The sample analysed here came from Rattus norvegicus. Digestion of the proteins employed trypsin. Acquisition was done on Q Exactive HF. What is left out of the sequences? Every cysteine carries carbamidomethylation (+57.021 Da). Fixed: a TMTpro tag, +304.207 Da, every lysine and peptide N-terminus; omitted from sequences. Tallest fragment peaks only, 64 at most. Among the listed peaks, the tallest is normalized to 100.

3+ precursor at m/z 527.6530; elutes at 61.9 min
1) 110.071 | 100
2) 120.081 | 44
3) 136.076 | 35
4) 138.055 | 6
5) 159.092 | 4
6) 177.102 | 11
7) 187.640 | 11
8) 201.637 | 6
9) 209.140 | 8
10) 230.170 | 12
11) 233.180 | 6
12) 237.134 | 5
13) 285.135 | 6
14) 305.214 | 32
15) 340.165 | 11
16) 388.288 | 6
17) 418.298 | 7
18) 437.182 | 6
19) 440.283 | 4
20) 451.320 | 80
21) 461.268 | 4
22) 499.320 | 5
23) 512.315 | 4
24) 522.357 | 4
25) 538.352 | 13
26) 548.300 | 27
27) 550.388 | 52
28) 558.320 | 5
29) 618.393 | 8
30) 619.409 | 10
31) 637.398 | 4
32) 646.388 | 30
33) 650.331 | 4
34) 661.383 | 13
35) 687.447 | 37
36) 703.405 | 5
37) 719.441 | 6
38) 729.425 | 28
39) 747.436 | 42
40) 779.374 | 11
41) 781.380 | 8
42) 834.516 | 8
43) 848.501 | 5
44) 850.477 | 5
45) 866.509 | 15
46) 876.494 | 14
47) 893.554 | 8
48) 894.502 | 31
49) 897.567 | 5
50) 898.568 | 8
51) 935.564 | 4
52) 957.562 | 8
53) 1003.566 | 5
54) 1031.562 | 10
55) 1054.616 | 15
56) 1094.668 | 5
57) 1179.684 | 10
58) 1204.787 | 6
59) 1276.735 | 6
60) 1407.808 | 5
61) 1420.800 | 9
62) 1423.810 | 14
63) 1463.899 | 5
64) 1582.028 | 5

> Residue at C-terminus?
Lysine (K).

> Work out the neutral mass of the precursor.
1579.937 Da, from (m/z − 1.00728) × 3.

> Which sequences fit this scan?
1) PPFTFHVK - high, 99%

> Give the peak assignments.
110.071 → immonium H
120.081 → immonium F
209.140 → HV-CO internal
237.134 → HV internal
285.135 → FH internal
305.214 → intact tag
451.320 → y1
499.320 → b2
550.388 → y2
618.393 → a3
646.388 → b3
687.447 → y3
719.441 → a4
729.425 → b4-H2O
747.436 → b4
834.516 → y4
866.509 → a5
876.494 → b5-H2O
894.502 → b5
935.564 → y5
1003.566 → a6
1031.562 → b6
1179.684 → y7

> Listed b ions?
b2, b3, b4, b5 and b6.